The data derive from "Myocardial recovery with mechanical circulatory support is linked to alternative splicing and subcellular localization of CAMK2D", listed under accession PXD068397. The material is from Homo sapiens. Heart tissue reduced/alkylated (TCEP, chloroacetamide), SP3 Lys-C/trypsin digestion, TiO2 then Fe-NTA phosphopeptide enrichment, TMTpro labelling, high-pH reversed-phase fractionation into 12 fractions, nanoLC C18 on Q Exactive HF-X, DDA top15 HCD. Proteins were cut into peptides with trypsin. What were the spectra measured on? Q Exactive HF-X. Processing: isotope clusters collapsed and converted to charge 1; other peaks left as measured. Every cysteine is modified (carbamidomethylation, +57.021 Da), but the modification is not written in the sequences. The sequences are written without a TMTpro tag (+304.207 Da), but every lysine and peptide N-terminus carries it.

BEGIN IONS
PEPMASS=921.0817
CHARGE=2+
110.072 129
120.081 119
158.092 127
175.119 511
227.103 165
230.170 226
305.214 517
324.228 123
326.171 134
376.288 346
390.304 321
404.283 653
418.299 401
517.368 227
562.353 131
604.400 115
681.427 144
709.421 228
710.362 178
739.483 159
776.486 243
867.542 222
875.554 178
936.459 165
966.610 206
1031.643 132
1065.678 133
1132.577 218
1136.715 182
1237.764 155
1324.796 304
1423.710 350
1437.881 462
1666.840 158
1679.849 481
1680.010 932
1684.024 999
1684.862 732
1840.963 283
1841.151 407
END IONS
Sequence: VLSTAVVGAPLLLGAR
Estimated probability: 99%
Modifications: only the fixed ones
Molecular formula: C78[13C]7H150N20[15N]2O22
Share of listed intensity explained: 45%
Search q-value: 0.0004
Protein match: Uncharacterized aarF domain-containing protein kinase 5 (ADCK5, Q3MIX3)
Species: Homo sapiens
Neutral mass: 1840.149 Da
Stretches of unproven order: P10-A15
Matched peaks:
158.09  y1-NH3
175.12  y1
305.21  intact tag
324.23  internal PLL
376.29  a1
404.28  b1
517.37  b2
604.40  b3
739.48  y7
776.49  b5
867.54  y9
875.55  b6
966.61  y10
1031.64  b8
1065.68  y11
1136.72  y12
1237.76  y13
1324.80  y14
1437.88  y15
1841.15  parent